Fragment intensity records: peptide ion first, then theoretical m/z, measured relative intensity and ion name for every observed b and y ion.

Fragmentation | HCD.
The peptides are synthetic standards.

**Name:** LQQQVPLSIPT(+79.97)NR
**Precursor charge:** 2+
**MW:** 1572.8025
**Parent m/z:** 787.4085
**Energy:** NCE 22
# mass,Rel. Int.,ion
175.119,0.03,y1
242.150,0.06,b2
289.162,0.02,y2
370.208,0.06,b3
498.267,0.11,b4
567.229,0.46,y4
597.336,0.63,b5
666.837,0.14,y11^2+
680.313,0.06,y5
730.867,0.02,y12^2+
767.345,0.09,y6
807.472,0.06,b7
894.504,0.03,b8
977.482,1.00,y8
1007.588,0.37,b9
1076.550,0.09,y9
1204.609,0.03,y10
1332.667,0.02,y11

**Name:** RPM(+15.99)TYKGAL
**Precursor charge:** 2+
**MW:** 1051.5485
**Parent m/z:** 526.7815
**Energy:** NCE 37
# mass,Rel. Int.,ion
132.102,0.97,y1
203.139,0.39,y2
254.161,0.16,b2
260.160,0.08,y3
388.255,0.26,y4
401.197,0.13,b3
425.716,0.64,b7^2+
461.234,0.39,b8^2+
502.244,0.41,b4
551.319,0.06,y5
665.308,1.00,b5
793.403,0.40,b6
850.424,0.27,b7
921.461,0.07,b8

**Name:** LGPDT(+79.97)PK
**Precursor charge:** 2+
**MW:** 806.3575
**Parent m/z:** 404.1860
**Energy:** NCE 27
# mass,Rel. Int.,ion
147.113,0.03,y1
171.113,0.22,b2
244.166,0.27,y2
319.133,0.95,y5^2+
347.644,0.09,y6^2+
425.180,0.04,y3
540.207,0.12,y4
637.259,0.50,y5
694.281,1.00,y6

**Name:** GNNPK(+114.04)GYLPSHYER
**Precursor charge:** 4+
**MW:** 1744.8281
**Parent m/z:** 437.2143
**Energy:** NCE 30
# mass,Rel. Int.,ion
172.072,0.24,b2
175.119,0.13,y1
286.115,0.12,b3
302.646,0.24,y4^2+
304.162,0.04,y2
313.156,0.02,b5^2+
346.162,0.10,y5^2+
383.167,0.06,b4
394.688,0.84,y6^2+
451.230,0.22,y7^2+
467.225,0.17,y3
487.581,0.30,y11^3+
561.272,0.26,y9^2+
604.284,0.19,y4
682.341,0.05,y10^2+
691.316,0.29,y5
730.868,0.04,y11^2+
788.369,1.00,y6
845.390,0.02,b7
901.453,0.07,y7

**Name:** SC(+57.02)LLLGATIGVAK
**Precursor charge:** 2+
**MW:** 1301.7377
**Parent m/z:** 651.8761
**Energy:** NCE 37
# mass,Rel. Int.,ion
147.113,0.07,y1
218.150,0.19,y2
248.070,1.00,b2
317.218,0.09,y3
361.154,0.78,b3
374.240,0.39,y4
474.238,0.10,b4
487.324,0.16,y5
587.322,0.01,b5
588.372,0.13,y6
659.409,0.08,y7
716.430,0.58,y8
829.514,0.40,y9
942.598,0.21,y10
1055.682,0.10,y11

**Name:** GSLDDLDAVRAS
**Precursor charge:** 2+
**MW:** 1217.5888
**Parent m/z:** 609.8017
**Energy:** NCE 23
# mass,Rel. Int.,ion
106.050,0.01,y1
145.061,0.07,b2
177.087,0.10,y2
258.145,0.08,b3
333.188,0.76,y3
373.172,0.26,b4
432.257,0.28,y4
481.233,0.01,y9^2+
488.199,0.21,b5
503.294,0.37,y5
521.762,0.23,b10^2+
537.775,0.33,y10^2+
557.280,0.17,b11^2+
581.291,0.06,y11^2+
601.283,0.43,b6
618.321,1.00,y6
716.310,0.11,b7
731.405,0.37,y7
787.347,0.09,b8
846.432,0.43,y8
886.415,0.16,b9
961.458,0.63,y9
1042.516,0.08,b10
1074.543,0.06,y10

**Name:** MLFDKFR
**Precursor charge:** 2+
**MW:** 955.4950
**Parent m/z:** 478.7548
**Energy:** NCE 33
# mass,Rel. Int.,ion
175.119,0.08,y1
245.132,0.15,b2
322.187,0.08,y2
356.692,0.19,y5^2+
413.235,0.10,y6^2+
450.282,0.40,y3
565.309,0.35,y4
712.378,1.00,y5
825.462,0.25,y6

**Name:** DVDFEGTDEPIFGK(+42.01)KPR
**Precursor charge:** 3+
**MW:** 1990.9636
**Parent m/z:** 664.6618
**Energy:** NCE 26
# mass,Rel. Int.,ion
215.103,0.27,b2
272.172,0.07,y2
330.130,0.33,b3
387.735,0.01,y6^2+
400.267,0.03,y3
477.198,0.06,b4
492.803,0.18,y8^2+
557.324,0.11,y9^2+
606.241,0.04,b5
614.838,0.10,y10^2+
627.394,0.09,y5
665.362,0.18,y11^2+
693.872,0.98,y12^2+
758.394,0.70,y13^2+
774.462,0.09,y6
831.928,0.45,y14^2+
887.546,0.01,y7
889.441,1.00,y15^2+
984.599,0.24,y8
1113.641,0.03,y9
1228.668,0.01,y10

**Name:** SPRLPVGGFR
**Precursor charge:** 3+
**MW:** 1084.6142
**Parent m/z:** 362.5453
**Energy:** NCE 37
# mass,Rel. Int.,ion
171.100,0.04,b3^2+
175.119,0.24,y1
185.092,0.02,b2
227.642,0.07,b4^2+
276.169,0.05,b5^2+
322.187,0.06,y2
341.193,0.72,b3
379.209,0.08,y3
436.230,0.95,y4
451.272,0.02,y8^2+
454.277,1.00,b4
499.798,0.04,y9^2+
535.299,0.13,y5
632.352,0.04,y6
745.436,0.01,y7

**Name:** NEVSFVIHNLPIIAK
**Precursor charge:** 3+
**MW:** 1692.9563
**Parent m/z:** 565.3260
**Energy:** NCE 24
# mass,Rel. Int.,ion
147.113,0.03,y1
218.150,0.04,y2
244.093,0.38,b2
331.234,0.02,y3
343.161,0.13,b3
453.282,0.06,y8^2+
509.824,0.09,y9^2+
541.371,0.07,y5
559.358,0.13,y10^2+
632.892,0.16,y11^2+
654.455,0.02,y6
676.408,0.87,y12^2+
725.943,1.00,y13^2+
768.498,0.07,y7
790.464,0.10,y14^2+
905.557,0.08,y8
1018.641,0.04,y9

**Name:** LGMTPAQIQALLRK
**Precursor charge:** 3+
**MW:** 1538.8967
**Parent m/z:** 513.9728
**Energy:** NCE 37
# mass,Rel. Int.,ion
147.113,0.04,y1
171.113,0.29,b2
302.153,0.06,b3
303.214,0.11,y2
364.742,0.02,y6^2+
403.201,0.05,b4
416.298,0.19,y3
421.285,0.04,y7^2+
485.314,0.12,y8^2+
520.832,0.15,y9^2+
529.382,0.21,y4
569.359,1.00,y10^2+
600.419,0.59,y5
619.883,0.21,y11^2+
699.349,0.04,b7
713.914,0.04,y13^2+
728.478,0.95,y6
841.562,0.69,y7
969.620,0.42,y8
1040.657,0.33,y9
1137.710,0.53,y10
1238.758,0.04,y11

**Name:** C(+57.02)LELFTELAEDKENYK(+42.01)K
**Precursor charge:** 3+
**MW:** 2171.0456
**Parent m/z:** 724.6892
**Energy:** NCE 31
# mass,Rel. Int.,ion
147.113,0.30,y1
274.122,0.44,b2
317.218,0.32,y2
403.165,0.67,b3
583.788,0.12,y9^2+
594.325,0.25,y4
723.367,0.10,y5
755.375,0.54,y12^2+
828.909,0.77,y13^2+
851.462,0.11,y6
885.451,0.41,y14^2+
949.973,1.00,y15^2+
966.489,0.37,y7
1095.532,0.37,y8
1166.569,0.78,y9
1279.653,0.12,y10